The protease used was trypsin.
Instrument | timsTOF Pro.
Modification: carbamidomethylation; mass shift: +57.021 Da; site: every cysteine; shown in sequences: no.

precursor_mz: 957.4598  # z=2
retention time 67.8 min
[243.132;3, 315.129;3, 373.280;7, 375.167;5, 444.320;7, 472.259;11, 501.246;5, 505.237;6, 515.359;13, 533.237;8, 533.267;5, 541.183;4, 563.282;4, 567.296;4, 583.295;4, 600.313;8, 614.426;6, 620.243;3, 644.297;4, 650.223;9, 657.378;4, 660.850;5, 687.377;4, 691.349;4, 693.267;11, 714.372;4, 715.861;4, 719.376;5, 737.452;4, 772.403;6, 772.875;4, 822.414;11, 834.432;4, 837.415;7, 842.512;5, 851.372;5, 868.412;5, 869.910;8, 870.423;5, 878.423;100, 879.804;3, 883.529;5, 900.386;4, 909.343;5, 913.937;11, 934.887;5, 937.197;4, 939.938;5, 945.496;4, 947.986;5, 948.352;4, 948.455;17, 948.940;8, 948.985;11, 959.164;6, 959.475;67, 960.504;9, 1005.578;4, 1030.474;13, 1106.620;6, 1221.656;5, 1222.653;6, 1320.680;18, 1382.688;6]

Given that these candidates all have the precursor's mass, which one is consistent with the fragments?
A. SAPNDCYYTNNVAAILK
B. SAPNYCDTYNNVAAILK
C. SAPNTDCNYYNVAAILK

B, sequence SAPNYCDTYNNVAAILK. b and y ions matched: 9 for A, 15 for B and 7 for C.

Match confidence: confident, 99%
Annotated peaks: 373.280: y3; 375.167: internal-PNY; 444.320: y4; 515.359: y5; 533.237: b5; 614.426: y6; 650.223: internal-PNYCD; 691.349: y12^2; 693.267: b6; 772.875: y13^2; 842.512: y8; 869.910: y15-NH3^2; 878.423: y15^2; 909.343: b8; 913.937: y16^2; 948.455: precursor-H2O^2; 948.940: precursor-NH3^2; 1005.578: y9; 1106.620: y10; 1221.656: y11; 1222.653: y11 isotope